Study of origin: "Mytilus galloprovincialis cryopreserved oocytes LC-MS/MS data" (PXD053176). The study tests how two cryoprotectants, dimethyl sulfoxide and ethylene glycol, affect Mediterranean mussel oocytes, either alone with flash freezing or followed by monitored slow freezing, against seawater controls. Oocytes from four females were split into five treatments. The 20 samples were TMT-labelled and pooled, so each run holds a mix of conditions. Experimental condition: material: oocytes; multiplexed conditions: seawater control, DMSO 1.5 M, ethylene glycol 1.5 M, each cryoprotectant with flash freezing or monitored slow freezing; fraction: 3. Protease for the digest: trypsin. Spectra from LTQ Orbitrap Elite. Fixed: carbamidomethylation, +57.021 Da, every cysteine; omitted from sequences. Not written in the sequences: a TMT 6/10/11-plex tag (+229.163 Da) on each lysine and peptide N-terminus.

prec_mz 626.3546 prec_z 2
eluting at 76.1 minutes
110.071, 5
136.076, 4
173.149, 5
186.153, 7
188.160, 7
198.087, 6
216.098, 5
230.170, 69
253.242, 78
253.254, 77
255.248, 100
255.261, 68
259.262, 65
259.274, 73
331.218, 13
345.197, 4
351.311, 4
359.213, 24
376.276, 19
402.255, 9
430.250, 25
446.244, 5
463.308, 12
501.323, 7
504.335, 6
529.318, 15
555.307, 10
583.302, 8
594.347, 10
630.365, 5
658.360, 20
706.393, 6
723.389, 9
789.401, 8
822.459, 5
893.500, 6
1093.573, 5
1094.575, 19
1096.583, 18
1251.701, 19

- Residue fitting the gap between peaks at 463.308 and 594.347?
  Difference 131.039, in line with methionine (M) (residue mass 131.040).

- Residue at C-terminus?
  Lysine, i.e. K.

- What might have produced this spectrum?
  EAVEMSK
Chance of being right: 99%

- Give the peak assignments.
  tag ion 230.170
a1 331.218
b1 359.213
y1 376.276
a2 402.255
b2 430.250
y2 463.308
a3 501.323
b3 529.318
y3 594.347
a4 630.365
b4 658.360
y4 723.389
b5 789.401
y5 822.459
y6 893.500
p 1251.701

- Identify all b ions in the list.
  b1, b2, b3, b4 and b5.

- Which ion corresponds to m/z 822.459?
  The signal at m/z 822.459 is annotated y5: the last 5 residues (VEMSK), charge 1+.

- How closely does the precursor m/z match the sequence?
  Error 0.0 ppm vs. calculated m/z 626.3546.

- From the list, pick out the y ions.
  y1, y2, y3, y4, y5 and y6.